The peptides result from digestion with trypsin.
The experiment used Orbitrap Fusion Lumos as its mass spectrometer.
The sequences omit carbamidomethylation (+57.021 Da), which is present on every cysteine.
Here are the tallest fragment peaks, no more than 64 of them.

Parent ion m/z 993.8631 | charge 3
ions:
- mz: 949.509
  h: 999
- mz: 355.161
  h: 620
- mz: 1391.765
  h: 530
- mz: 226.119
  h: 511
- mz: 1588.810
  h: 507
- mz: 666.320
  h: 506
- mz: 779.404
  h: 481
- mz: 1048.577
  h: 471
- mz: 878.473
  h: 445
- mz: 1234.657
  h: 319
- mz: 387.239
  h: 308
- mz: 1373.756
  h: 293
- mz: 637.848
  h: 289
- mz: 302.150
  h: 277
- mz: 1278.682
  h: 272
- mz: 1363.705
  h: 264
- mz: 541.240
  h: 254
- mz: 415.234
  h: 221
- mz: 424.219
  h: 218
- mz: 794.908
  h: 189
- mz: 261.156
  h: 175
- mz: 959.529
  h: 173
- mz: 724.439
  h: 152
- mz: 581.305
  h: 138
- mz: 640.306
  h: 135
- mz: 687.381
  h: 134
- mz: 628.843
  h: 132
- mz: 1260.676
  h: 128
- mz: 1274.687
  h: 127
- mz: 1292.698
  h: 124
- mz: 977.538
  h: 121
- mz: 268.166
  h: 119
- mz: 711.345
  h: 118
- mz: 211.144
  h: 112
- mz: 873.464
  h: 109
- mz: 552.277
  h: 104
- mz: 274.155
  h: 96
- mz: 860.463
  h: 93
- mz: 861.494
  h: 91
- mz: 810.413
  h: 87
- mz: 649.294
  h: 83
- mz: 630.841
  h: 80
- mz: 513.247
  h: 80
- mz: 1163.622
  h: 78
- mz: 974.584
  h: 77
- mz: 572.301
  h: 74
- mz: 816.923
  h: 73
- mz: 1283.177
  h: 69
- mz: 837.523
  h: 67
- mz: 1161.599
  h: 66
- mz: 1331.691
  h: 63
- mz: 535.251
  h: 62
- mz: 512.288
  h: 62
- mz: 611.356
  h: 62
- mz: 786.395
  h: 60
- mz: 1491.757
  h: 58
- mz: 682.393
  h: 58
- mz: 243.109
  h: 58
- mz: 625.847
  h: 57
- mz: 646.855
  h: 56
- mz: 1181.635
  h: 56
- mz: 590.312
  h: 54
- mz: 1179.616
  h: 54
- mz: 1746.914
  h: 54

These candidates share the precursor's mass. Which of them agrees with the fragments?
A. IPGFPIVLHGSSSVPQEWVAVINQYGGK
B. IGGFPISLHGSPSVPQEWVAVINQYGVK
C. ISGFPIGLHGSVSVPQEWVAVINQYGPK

A. Matched b and y fragment ions: 26 for A, 1 for B and 2 for C.

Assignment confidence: 99%
Fragment assignments: b2+ 211.144, int PQ 226.119, int NQ 243.109, y3+ 261.156, b3+ 268.166, int PGF 302.150, int PQE 355.161, a4+ 387.239, b4+ 415.234, y4+ 424.219, b5+ 512.288, y5-NH3+ 535.251, int PQEW 541.240, y5+ 552.277, int PGFPIV 611.356, b13-H2O++ 637.848, int PQEWV 640.306, b13++ 646.855, y6-NH3+ 649.294, y6+ 666.320, b14-H2O++ 687.381, int PQEWVA 711.345, b7+ 724.439, y7+ 779.404, y14-NH3++ 786.395, y14++ 794.908, b8+ 837.523, b17++ 873.464, y8+ 878.473, y9+ 949.509, b9+ 974.584, y10+ 1048.577, y11+ 1234.657, b13-H2O+ 1274.687, b24++ 1278.682, y24++ 1283.177, b13+ 1292.698, y12+ 1363.705, b14-H2O+ 1373.756, b14+ 1391.765, y13+ 1491.757, y14+ 1588.810